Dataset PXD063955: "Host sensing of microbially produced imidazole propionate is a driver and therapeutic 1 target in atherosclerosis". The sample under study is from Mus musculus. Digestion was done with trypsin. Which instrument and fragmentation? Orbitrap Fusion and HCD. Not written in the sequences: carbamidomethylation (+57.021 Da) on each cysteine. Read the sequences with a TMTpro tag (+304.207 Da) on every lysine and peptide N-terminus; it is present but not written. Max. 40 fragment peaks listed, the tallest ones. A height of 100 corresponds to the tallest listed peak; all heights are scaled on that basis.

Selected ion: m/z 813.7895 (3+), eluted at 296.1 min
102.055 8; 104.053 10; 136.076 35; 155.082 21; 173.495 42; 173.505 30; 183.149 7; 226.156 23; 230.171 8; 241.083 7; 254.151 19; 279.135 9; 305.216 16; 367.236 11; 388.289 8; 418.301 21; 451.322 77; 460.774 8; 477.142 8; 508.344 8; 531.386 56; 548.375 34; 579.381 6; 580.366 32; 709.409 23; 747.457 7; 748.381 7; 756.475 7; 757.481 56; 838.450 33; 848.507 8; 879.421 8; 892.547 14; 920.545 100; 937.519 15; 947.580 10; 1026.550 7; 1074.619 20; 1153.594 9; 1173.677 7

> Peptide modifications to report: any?
Yes, modified as follows: deamidation on Q13.

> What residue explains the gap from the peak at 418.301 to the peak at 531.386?
The observed gap, 113.085, agrees with the residue mass of leucine or isoleucine (L/I), 113.084.

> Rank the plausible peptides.
LLPEYPGVLSEVQ[Deamidated]EEK (prob. 99%)

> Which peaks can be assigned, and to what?
102.055 → Imm-E
136.076 → Imm-Y
155.082 → PG internal
254.151 → PGV internal
305.216 → cleaved tag
367.236 → PGVL internal
418.301 → b1
451.322 → y1
531.386 → b2
580.366 → y2
709.409 → y3
757.481 → b4
838.450 → y4
892.547 → a5
920.545 → b5
937.519 → y5
1074.619 → b7
1153.594 → y7

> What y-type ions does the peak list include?
y1, y2, y3, y4, y5 and y7.

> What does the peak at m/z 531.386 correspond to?
The annotation at m/z 531.386 is b2, which stands for the first 2 residues (LL), charge 1+.

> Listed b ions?
b1, b2, b4, b5 and b7.

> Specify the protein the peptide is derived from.
Dihydrofolate reductase (Dhfr, P00375), residues 159 to 174.